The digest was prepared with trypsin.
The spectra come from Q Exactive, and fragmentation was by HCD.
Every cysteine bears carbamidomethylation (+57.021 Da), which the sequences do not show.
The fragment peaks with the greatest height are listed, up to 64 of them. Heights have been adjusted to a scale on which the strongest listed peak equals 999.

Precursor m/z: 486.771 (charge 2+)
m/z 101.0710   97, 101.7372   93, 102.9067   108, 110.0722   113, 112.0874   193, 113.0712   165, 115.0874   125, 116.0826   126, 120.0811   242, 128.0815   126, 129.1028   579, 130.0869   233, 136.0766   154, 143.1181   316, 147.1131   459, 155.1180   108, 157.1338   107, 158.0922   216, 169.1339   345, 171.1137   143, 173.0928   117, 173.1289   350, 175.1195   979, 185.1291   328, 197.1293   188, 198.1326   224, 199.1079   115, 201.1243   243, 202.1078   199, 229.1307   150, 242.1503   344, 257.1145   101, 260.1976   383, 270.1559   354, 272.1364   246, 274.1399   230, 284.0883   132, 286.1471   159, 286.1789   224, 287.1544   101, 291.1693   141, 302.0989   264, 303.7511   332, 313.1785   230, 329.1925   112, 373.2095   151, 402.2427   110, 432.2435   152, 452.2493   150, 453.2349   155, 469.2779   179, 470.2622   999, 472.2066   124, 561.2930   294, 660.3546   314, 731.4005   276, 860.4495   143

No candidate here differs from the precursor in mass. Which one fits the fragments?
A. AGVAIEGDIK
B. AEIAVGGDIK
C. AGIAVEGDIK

Selected: C, AGIAVEGDIK.

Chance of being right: 0.99
Labelled peaks: {"a_2": 101.07, "y_1-18": 129.10, "y_1-17": 130.09, "y_1": 147.11, "b_3": 242.15, "y_2": 260.20, "y_4": 432.24, "y_5": 561.29, "y_6": 660.35, "y_7": 731.40}